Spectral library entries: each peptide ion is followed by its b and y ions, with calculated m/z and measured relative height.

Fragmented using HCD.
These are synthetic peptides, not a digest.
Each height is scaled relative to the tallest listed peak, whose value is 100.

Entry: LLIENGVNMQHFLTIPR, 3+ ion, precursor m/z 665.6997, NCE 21
[227.18]=48 b2 / [272.17]=3 y2 / [340.26]=10 b3 / [385.26]=1 y3 / [442.26]=2 y7^2 / [469.30]=6 b4 / [486.30]=3 y4 / [506.29]=1 y8^2 / [571.81]=3 y9^2 / [583.34]=3 b5 /
[599.39]=2 y5 / [625.32]=1 b11^2 / [628.83]=12 y10^2 / [640.37]=1 b6 / [678.37]=5 y11^2 / [698.86]=1 b12^2 / [706.88]=19 y12^2 / [739.43]=1 b7 / [746.46]=2 y6 / [755.40]=3 b13^2 /
[763.90]=36 y13^2 / [828.42]=61 y14^2 / [883.51]=1 y7 / [884.96]=100 y15^2 / [941.50]=5 y16^2 / [984.52]=1 b9 / [1011.57]=1 y8 / [1112.58]=1 b10 / [1256.66]=1 y10

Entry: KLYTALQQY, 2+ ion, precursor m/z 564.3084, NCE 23
[182.08]=56 y1 / [242.19]=8 b2 / [289.17]=1 b5^2 / [310.14]=63 y2 / [345.71]=11 b6^2 / [405.25]=25 b3 / [409.74]=33 b7^2 / [438.20]=18 y3 / [473.77]=29 b8^2 / [506.30]=17 b4 /
[551.28]=11 y4 / [577.33]=45 b5 / [622.32]=6 y5 / [690.42]=86 b6 / [723.37]=10 y6 / [818.48]=100 b7 / [886.43]=5 y7 / [946.54]=48 b8

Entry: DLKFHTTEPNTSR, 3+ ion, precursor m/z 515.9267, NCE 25
[175.12]=3 y1 / [229.12]=12 b2 / [262.15]=2 y2 / [287.65]=52 y5^2 / [321.17]=8 b5^2 / [352.17]=1 y6^2 / [357.21]=1 b3 / [363.20]=5 y3 / [371.70]=17 b6^2 / [402.70]=1 y7^2 /
[422.22]=7 b7^2 / [453.22]=5 y8^2 / [477.24]=9 y4 / [486.74]=38 b8^2 / [521.75]=7 y9^2 / [535.27]=2 b9^2 / [574.29]=100 y5 / [592.29]=1 b10^2 / [595.28]=15 y10^2 / [641.34]=13 b5 /
[642.81]=1 b11^2 / [659.33]=48 y11^2 / [686.33]=1 b12^2 / [703.34]=21 y6 / [715.87]=2 y12^2 / [742.39]=2 b6 / [804.38]=19 y7 / [843.44]=2 b7 / [905.43]=7 y8 / [972.48]=11 b8 /
[1042.49]=1 y9

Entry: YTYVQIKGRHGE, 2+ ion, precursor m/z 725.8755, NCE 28
[148.06]=8 y1 / [205.08]=2 y2 / [265.12]=30 b2 / [342.14]=30 y3 / [428.18]=38 b3 / [462.75]=15 y8^2 / [498.24]=11 y4 / [512.29]=49 y9^2 / [527.25]=24 b4 / [555.26]=85 y5 /
[593.82]=100 y10^2 / [623.84]=34 b10^2 / [644.34]=46 y11^2 / [652.35]=27 b11^2 / [655.31]=21 b5 / [683.36]=87 y6 / [768.39]=14 b6 / [796.44]=61 y7 / [896.49]=3 b7 / [924.50]=80 y8 /
[953.51]=4 b8 / [1023.57]=30 y9 / [1109.61]=16 b9 / [1186.63]=15 y10

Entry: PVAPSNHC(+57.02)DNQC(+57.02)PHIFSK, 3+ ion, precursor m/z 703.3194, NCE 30
[147.11]=3 y1 / [197.13]=23 b2 / [234.14]=3 y2 / [268.17]=11 b3 / [364.71]=1 y6^2 / [381.21]=9 y3 / [489.71]=1 b9^2 / [494.30]=3 y4 / [566.29]=1 b6 / [610.76]=1 b11^2 /
[631.36]=1 y5 / [690.77]=1 b12^2 / [703.30]=100 y11^2 / [728.41]=11 y6 / [771.83]=3 y12^2 / [807.83]=3 b14^2 / [828.85]=1 y13^2 / [872.37]=1 y14^2 / [888.44]=2 y7 / [920.90]=24 y15^2 /
[956.41]=29 y16^2 / [1005.95]=5 y17^2 / [1130.54]=3 y9 / [1245.57]=1 y10 / [1405.60]=4 y11

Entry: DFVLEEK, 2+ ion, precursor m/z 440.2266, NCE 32
[147.11]=24 y1 / [263.10]=62 b2 / [276.16]=53 y2 / [362.17]=5 b3 / [405.20]=23 y3 / [518.28]=83 y4 / [617.35]=100 y5 / [764.42]=8 y6

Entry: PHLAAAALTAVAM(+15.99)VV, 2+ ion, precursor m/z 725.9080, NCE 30
[118.09]=2 y1 / [217.15]=19 y2 / [235.12]=24 b2 / [348.20]=6 b3 / [364.19]=23 y3 / [373.22]=3 b8^2 / [419.24]=7 b4 / [423.75]=18 b9^2 / [435.23]=13 y4 / [459.26]=50 b10^2 /
[490.28]=12 b5 / [508.80]=100 b11^2 / [534.30]=2 y5 / [544.32]=89 b12^2 / [561.31]=24 b6 / [605.33]=4 y6 / [617.83]=29 b13^2 / [632.35]=25 b7 / [667.37]=20 b14^2 / [745.44]=32 b8 /
[846.48]=19 b9 / [917.52]=44 b10 / [1016.59]=44 b11 / [1087.63]=28 b12 / [1234.66]=12 b13

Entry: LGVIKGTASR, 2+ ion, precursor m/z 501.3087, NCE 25
[171.11]=7 b2 / [175.12]=9 y1 / [262.15]=3 y2 / [270.18]=60 b3 / [310.18]=9 y6^2 / [333.19]=3 y3 / [366.72]=38 y7^2 / [383.27]=23 b4 / [416.26]=26 y8^2 / [434.24]=5 y4 /
[444.77]=45 y9^2 / [491.26]=100 y5 / [511.36]=4 b5 / [619.35]=77 y6 / [732.44]=34 y7 / [827.50]=3 b9 / [831.50]=3 y8 / [888.53]=2 y9

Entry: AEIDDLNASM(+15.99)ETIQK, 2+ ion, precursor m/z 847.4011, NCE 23
[147.11]=17 y1 / [201.09]=42 b2 / [275.17]=29 y2 / [314.17]=17 b3 / [388.26]=18 y3 / [429.20]=17 b4 / [489.30]=17 y4 / [519.25]=1 y9^2 / [544.22]=38 b5 / [575.79]=2 y10^2 /
[618.35]=13 y5 / [633.31]=2 y11^2 / [657.31]=27 b6 / [690.82]=5 y12^2 / [747.36]=49 y13^2 / [765.38]=17 y6 / [771.35]=14 b7 / [811.88]=2 y14^2 / [842.39]=26 b8 / [852.41]=76 y7 /
[923.45]=65 y8 / [929.42]=3 b9 / [1037.49]=100 y9 / [1076.46]=3 b10 / [1150.58]=26 y10 / [1205.50]=5 b11 / [1265.60]=24 y11 / [1306.55]=7 b12 / [1380.63]=44 y12 / [1419.63]=6 b13 /
[1493.72]=9 y13 / [1547.69]=7 b14